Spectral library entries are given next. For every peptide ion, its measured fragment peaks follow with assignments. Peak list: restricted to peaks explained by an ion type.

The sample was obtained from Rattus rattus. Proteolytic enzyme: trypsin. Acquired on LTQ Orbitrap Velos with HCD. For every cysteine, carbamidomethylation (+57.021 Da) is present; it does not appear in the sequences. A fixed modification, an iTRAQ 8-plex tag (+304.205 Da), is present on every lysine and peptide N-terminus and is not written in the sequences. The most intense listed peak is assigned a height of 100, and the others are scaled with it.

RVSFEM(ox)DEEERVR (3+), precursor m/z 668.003
102.055	29	immonium E
112.087	19	immonium R-NH3
158.092	17	y1-NH3+
175.119	100	y1+
215.648	32	y3++
231.159	12	b1++
274.187	46	y2+
280.169	48	y4++
305.210	13	cleaved tag
344.690	23	y5++
400.205	18	y6-H2O++
409.212	64	y6++
413.262	11	y3-NH3+
461.309	13	b1+
462.263	28	b5++
542.304	23	y4-NH3+
543.353	20	b2-NH3+
630.385	28	b3-NH3+
646.666	22	prec-CH4SO+++
671.350	14	y5-NH3+
800.388	16	y6-NH3+
817.415	10	y6+
895.527	15	a5+
915.413	12	y7-NH3+
923.523	16	b5+
1121.588	18	b7-CH4SO+
Chance of being right: 99%

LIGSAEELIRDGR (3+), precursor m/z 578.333
102.055	12	immonium E
112.087	10	immonium R-NH3
158.092	9	y1-NH3+
159.077	4	int. SA
171.113	6	int. IG
173.092	7	int. AE-CO
175.119	16	y1+
199.181	21	int. LI-CO
201.087	7	int. AE
215.114	8	y2-NH3+
227.176	8	int. LI
232.141	100	y2+
305.212	9	cleaved tag
330.133	4	int. AEE
347.168	12	y3+
365.222	10	y6++
390.299	7	a1+
418.294	46	b1+
429.744	8	y7++
486.242	8	y4-NH3+
531.379	10	b2+
588.401	5	b3+
599.327	10	y5-NH3+
601.811	7	y11++
657.424	6	b4-H2O+
658.352	6	y12++
675.427	4	b4+
712.414	11	y6-NH3+
841.457	8	y7-NH3+
1185.584	8	y11-NH3+
Chance of being right: 99%

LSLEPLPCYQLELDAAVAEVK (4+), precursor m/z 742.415
102.055	4	immonium E
136.076	4	immonium Y
171.113	4	int. AV
183.149	10	int. PL-CO
201.087	7	int. AE
211.144	4	int. PL
229.118	5	int. LD
258.091	8	int. PC
275.695	4	y2++
300.156	7	int. LDA
305.210	3	cleaved tag
418.294	15	b1+
421.154	4	int. PCY
451.315	66	y1+
487.315	5	b2-H2O+
505.326	9	b2+
549.213	13	int. PCYQ
550.383	41	y2+
600.399	4	b3-H2O+
618.409	18	b3+
661.415	5	y3-H2O+
662.297	7	int. PCYQL
679.425	37	y3+
747.453	100	b4+
750.463	58	y4+
759.346	3	int. PLPCYQ
791.340	13	int. PCYQLE
844.505	5	b5+
849.532	17	y5+
920.570	8	y6+
929.595	6	a6+
957.589	85	b6+
991.609	4	y7+
1005.528	25	y15++
1106.636	5	y8+
1110.601	4	y17++
1214.675	3	b8+
1219.721	3	y9+
Chance of being right: 99%